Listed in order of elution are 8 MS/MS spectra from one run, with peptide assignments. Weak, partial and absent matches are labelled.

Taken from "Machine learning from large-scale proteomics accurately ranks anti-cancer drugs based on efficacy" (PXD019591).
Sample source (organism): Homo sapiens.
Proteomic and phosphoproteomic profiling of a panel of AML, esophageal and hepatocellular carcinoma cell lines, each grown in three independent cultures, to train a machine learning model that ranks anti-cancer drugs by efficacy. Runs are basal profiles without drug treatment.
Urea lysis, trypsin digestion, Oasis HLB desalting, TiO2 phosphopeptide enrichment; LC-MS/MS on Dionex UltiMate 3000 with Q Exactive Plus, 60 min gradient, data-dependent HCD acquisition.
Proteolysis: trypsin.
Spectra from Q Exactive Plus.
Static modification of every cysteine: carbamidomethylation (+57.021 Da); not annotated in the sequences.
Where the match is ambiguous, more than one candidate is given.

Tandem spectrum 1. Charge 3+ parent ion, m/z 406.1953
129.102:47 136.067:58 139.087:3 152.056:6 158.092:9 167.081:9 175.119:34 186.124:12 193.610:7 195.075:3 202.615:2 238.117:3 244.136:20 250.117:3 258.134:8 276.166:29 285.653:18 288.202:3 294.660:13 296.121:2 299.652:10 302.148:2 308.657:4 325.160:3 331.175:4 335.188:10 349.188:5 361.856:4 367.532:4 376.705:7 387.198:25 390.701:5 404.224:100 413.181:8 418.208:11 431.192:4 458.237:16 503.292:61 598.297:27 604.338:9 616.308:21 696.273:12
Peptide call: GKYS[+79.9663]PTVQTR
Est. probability: 99%
Intensity explained: 55%; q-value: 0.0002
Peak assignments:
- y1-NH3+, 158.092
- y1+, 175.119
- b2+, 186.124
- y3-H2O++, 193.610
- y3++, 202.615
- b5-H3PO4++, 258.134
- y2+, 276.166
- b6-H3PO4++, 308.657
- b3-H2O+, 331.175
- b3+, 349.188
- y3-NH3+, 387.198
- y3+, 404.224
- b4-H3PO4+, 418.208
- y4+, 503.292
- y5+, 604.338
- b6-H3PO4+, 616.308
- b6-H2O+, 696.273

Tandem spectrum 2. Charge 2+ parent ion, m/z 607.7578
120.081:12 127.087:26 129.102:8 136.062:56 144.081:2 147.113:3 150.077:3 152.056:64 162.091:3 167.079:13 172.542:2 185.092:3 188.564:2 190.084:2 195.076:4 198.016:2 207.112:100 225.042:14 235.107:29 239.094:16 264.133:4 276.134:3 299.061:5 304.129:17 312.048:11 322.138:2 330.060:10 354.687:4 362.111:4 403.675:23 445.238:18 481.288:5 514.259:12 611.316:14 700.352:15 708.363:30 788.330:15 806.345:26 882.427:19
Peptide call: SFSSPPS[+79.9663]PSNK
Est. probability: 98%
Intensity explained: 59%; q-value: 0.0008
Peak assignments:
- Imm-F, 120.081
- y1-H2O+, 129.102
- y1+, 147.113
- internal SP-H2O, 167.079
- internal SP, 185.092
- a2+, 207.112
- b2+, 235.107
- b3-H2O+, 304.129
- b3+, 322.138
- y7-H3PO4++, 354.687
- internal PPS[+79.9663], 362.111
- y7++, 403.675
- y4+, 445.238
- y5-H3PO4+, 514.259
- y6-H3PO4+, 611.316
- y7-H3PO4+, 708.363
- y7-H2O+, 788.330
- y7+, 806.345
- y9-H3PO4+, 882.427

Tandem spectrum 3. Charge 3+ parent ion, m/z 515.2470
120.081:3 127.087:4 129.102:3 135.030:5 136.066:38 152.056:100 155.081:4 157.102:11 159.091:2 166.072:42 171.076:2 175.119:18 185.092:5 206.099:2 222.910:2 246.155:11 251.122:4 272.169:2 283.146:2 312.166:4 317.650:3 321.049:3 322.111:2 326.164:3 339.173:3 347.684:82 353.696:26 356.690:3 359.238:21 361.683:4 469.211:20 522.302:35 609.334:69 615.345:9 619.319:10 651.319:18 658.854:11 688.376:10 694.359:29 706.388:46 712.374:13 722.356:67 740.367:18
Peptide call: ESNRLS[+79.9663]APSYLAR
Est. probability: 85%
Other candidates: ES[+79.9663]NRLSAPSYLAR (confidence 15%)
Intensity explained: 38%
Peak assignments for the first candidate:
- y1+, 175.119
- y2+, 246.155
- y6++, 353.696
- y3+, 359.238
- b4-H2O+, 469.211
- y4+, 522.302
- y5+, 609.334
- y11-H3PO4++, 615.345
- y12-H3PO4++, 658.854
- y6-H2O+, 688.376
- y6+, 706.388
- b7-H3PO4+, 740.367

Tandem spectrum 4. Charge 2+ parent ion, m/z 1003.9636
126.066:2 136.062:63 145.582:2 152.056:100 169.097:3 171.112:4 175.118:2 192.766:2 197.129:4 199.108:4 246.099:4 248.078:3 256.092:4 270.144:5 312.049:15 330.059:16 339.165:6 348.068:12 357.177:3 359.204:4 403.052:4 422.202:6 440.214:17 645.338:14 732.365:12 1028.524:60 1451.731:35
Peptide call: TPASTPVSGT[+79.9663]PQASPMIER
Est. probability: 45%
Other candidates: TPASTPVS[+79.9663]GTPQASPMIER (confidence 40%)
Peak assignments for the first candidate:
- internal PA, 169.097
- a2+, 171.112
- y1+, 175.118
- internal PV, 197.129
- b2+, 199.108
- b3+, 270.144
- b4-H2O+, 339.165
- b4+, 357.177
- b5-H2O+, 440.214
- y5+, 645.338
- y6+, 732.365
- y9+, 1028.524
- y14-H3PO4+, 1451.731

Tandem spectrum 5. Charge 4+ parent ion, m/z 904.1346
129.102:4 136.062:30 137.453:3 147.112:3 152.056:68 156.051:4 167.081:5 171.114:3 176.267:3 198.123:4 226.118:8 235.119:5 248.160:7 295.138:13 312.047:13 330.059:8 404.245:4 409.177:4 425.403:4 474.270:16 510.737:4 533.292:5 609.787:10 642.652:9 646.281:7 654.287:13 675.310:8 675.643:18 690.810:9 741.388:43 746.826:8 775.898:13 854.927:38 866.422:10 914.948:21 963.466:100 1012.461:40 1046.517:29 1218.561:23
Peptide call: TPQMHGTEMANS[+79.9663]PQPPPLS[+79.9663]PHPCDVVDEGVTK
Est. probability: 45%
Other candidates: T[+79.9663]PQMHGTEMANSPQPPPLS[+79.9663]PHPCDVVDEGVTK (confidence 35%); TPQMHGT[+79.9663]EMANSPQPPPLS[+79.9663]PHPCDVVDEGVTK (confidence 10%)
Peak assignments for the first candidate:
- y1-H2O+, 129.102
- y1+, 147.112
- a2+, 171.114
- y2+, 248.160
- y4+, 404.245
- y5+, 533.292
- y11++, 609.787
- y18+++, 675.310
- y18+++ isotope, 675.643
- y16-H3PO4++, 866.422
- y17-H3PO4++, 914.948
- y18-H3PO4++, 963.466
- y18++, 1012.461
- y11+, 1218.561

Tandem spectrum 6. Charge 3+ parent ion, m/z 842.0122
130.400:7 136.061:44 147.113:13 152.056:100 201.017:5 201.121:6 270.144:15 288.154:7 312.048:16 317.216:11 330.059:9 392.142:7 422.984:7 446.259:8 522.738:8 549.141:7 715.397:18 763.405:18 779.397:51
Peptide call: SSLSNCNSDS[+79.9663]EQENISM[+15.9949]VEGLK
Est. probability: 20%
Other candidates: SSLSNCNS[+79.9663]DSEQENISM[+15.9949]VEGLK (confidence 20%); SSLS[+79.9663]NCNSDSEQENISM[+15.9949]VEGLK (confidence 5%); S[+79.9663]SLSNCNSDSEQENISM[+15.9949]VEGLK (confidence 5%)
Peak assignments for the first candidate:
- y1+, 147.113
- b3-H2O+, 270.144
- b3+, 288.154
- y3+, 317.216
- y4+, 446.259
- y7-CH4SO+, 715.397
- y7+, 779.397

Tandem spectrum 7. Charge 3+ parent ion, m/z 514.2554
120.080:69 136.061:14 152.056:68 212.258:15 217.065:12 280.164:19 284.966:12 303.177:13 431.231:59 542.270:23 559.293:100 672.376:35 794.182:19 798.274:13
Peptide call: VSS[+79.9663]PLASFLQQQR
Est. probability: 60%
Other candidates: VS[+79.9663]SPLASFLQQQR (confidence 15%); VSSPLAS[+79.9663]FLQQQR (confidence 10%)
Peak assignments for the first candidate:
- Imm-F, 120.080
- y2+, 303.177
- y3+, 431.231
- y4-NH3+, 542.270
- y4+, 559.293
- y5+, 672.376

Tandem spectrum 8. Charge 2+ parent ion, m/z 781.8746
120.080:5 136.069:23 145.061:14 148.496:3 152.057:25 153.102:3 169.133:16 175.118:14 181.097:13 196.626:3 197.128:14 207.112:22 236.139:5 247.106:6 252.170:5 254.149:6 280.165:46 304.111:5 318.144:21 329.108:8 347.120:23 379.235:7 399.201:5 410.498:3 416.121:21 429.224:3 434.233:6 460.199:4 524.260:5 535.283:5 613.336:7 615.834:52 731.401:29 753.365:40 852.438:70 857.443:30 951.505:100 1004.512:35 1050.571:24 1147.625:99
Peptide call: AYT[+79.9663]PVVVTQWYR
Est. probability: 99%
Intensity explained: 61%
Peak assignments:
- internal PV-CO, 169.133
- y1+, 175.118
- internal PV, 197.128
- a2+, 207.112
- b3-H3PO4+, 318.144
- b3+, 416.121
- y3+, 524.260
- b6-H3PO4+, 613.336
- y10-H3PO4++, 615.834
- y5+, 753.365
- y6+, 852.438
- y7+, 951.505
- y8+, 1050.571
- y9+, 1147.625